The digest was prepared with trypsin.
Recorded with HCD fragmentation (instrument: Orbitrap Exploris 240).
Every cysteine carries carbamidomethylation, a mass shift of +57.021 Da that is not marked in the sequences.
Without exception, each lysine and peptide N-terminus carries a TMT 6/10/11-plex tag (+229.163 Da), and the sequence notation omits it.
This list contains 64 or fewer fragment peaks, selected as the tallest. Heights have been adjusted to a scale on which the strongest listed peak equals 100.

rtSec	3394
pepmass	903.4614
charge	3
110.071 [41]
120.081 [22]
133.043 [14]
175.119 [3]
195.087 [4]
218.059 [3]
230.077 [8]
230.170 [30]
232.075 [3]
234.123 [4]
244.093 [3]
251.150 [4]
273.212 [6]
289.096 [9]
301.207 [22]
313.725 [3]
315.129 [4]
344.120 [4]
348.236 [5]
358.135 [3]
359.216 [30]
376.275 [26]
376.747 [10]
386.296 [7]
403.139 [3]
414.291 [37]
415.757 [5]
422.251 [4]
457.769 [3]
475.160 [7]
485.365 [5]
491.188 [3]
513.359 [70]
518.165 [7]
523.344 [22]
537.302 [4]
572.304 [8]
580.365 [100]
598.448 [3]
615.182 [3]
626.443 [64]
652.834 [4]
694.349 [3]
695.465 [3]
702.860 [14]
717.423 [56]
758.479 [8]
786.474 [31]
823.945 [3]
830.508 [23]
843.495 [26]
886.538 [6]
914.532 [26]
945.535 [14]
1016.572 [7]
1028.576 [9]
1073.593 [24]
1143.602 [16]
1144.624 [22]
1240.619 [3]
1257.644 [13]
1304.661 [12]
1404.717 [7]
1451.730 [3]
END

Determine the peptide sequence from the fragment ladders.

The precursor sits at m/z 903.4614 with charge 3+, so the neutral mass is 2707.362 Da.

Series: y; read from: C-terminus; start: water plus a proton (19.018):
y1 376.275: +357.257 = K(+229.16)
y2 523.344: +147.069 = F
y3 580.365: +57.021 = G
y4 717.423: +137.058 = H
y5 830.508: +113.085 = L/I
y6 945.535: +115.027 = D
y7 1016.572: +71.037 = A
y8 1073.593: +57.021 = G
y9 1144.624: +71.031 = A
y10 1304.661: +160.037 = C(+57.02)
y11 1451.730: +147.069 = F
Whole peptide (MH+) minus the last y ion: 1256.64 = a gap that this step does not resolve

Take a proton (1.007) as the start and read the b series from the N-terminus:
b1 301.207: +300.200 = A with the terminal +229.16
b2 414.291: +113.084 = L/I
b3 513.359: +99.068 = V
b4 626.443: +113.084 = L/I
b5 786.474: +160.031 = C(+57.02)
b6 843.495: +57.021 = G
b7 914.532: +71.037 = A
b8 1028.576: +114.044 = N
b9 1143.602: +115.026 = D
b10 1257.644: +114.042 = N
b11 1404.717: +147.073 = F

It matches AIVICGANDNFCAGADIHGFK, which is 2707.362 Da by calculation. The ladders do not distinguish L from I.

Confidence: almost certain, 99%
Ion assignments: 110.071 -> H immonium, 120.081 -> F immonium, 133.043 -> C(cam) immonium, 195.087 -> HG internal, 218.059 -> CG internal, 230.077 -> ND internal, 230.170 -> cleaved tag, 232.075 -> CA internal, 244.093 -> GAD internal, 251.150 -> IH internal, 273.212 -> a(1), 289.096 -> CGA internal, 301.207 -> b(1), 315.129 -> AGAD internal, 344.120 -> NDN internal, 358.135 -> GAND internal, 359.216 -> y(4) 2+, 376.275 -> y(1), 386.296 -> a(2), 403.139 -> CGAN internal, 414.291 -> b(2), 415.757 -> y(5) 2+, 485.365 -> a(3), 491.188 -> NDNF internal, 513.359 -> b(3), 523.344 -> y(2), 537.302 -> y(8) 2+, 580.365 -> y(3), 598.448 -> a(4), 626.443 -> b(4), 652.834 -> y(10) 2+, 717.423 -> y(4), 758.479 -> a(5), 786.474 -> b(5), 830.508 -> y(5), 843.495 -> b(6), 886.538 -> a(7), 914.532 -> b(7), 945.535 -> y(6), 1016.572 -> y(7), 1028.576 -> b(8), 1073.593 -> y(8), 1143.602 -> b(9), 1144.624 -> y(9), 1240.619 -> b(10)-NH3, 1257.644 -> b(10), 1304.661 -> y(10), 1404.717 -> b(11), 1451.730 -> y(11)